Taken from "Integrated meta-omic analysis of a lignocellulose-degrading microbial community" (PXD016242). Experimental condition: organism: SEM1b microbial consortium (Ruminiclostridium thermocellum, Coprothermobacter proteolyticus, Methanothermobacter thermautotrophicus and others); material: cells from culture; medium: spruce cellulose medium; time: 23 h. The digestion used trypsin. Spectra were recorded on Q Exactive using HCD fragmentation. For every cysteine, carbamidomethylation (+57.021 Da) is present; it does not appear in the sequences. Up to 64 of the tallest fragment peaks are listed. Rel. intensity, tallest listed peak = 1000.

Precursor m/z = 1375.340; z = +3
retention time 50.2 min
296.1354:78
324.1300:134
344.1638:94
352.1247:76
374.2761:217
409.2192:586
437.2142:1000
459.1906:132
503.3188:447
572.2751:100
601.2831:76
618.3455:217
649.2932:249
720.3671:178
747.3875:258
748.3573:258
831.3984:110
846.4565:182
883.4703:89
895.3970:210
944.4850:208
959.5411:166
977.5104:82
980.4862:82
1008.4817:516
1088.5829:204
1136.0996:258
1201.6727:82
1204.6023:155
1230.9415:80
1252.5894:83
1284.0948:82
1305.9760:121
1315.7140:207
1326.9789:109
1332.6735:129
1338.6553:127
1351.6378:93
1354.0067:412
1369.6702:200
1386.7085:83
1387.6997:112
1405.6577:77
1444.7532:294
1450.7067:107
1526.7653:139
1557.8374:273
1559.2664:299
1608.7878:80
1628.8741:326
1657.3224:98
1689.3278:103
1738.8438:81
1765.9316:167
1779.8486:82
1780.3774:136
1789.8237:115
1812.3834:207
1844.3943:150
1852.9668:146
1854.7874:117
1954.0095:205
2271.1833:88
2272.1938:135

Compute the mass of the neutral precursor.
The expression (m/z − 1.00728) × 3 evaluates to 4122.998 Da.

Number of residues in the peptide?
The peptide is 36 residues long.

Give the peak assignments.
437.2142 = b4; 409.2192 = a4; 1008.4817 = b9; 503.3188 = y4; 1354.0067 = parent-CH4SO³⁺; 1628.8741 = y14; 1444.7532 = y12; 1557.8374 = y13; 1136.0996 = y20²⁺; 747.3875 = y6; 748.3573 = b7; 649.2932 = b6; 618.3455 = y5; 374.2761 = y3; 895.3970 = b8; 944.4850 = b9-CH4SO; 1315.7140 = y11; 1954.0095 = y17; 1088.5829 = y9; 1369.6702 = parent-NH3³⁺; 846.4565 = y7; 720.3671 = a7; 1765.9316 = y15; 959.5411 = y8; 1204.6023 = b11; 1844.3943 = y32²⁺; 1852.9668 = y16; 2272.1938 = y20 isotope; 324.1300 = int(GEH); 459.1906 = int(PDVM(ox)); 1789.8237 = b16-CH4SO; 831.3984 = b8-CH4SO; 1450.7067 = b13; 1689.3278 = b30²⁺; 572.2751 = int(PDVM(ox)L); 344.1638 = int(PVM(ox)); 1351.6378 = b12; 883.4703 = y15²⁺; 2271.1833 = y20; 1386.7085 = b13-CH4SO; 1284.0948 = b23²⁺; 977.5104 = y17²⁺; 980.4862 = a9; 1201.6727 = y10; 296.1354 = int(SHA)

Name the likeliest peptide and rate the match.
* IGEHPDVM(ox)LPVM(ox)VCQDGFITSHAIENIELVEDEKVK [99%]

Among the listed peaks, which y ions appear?
y3, y4, y5, y6, y7, y8, y9, y10, y11, y12, y13, y14, y15, y16, y17, y20 and y32.

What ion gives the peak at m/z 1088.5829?
The annotation at m/z 1088.5829 is y9, which stands for the last 9 residues (ELVEDEKVK), charge 1+.

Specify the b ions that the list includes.
b4, b6, b7, b8, b9, b11, b12, b13, b23 and b30.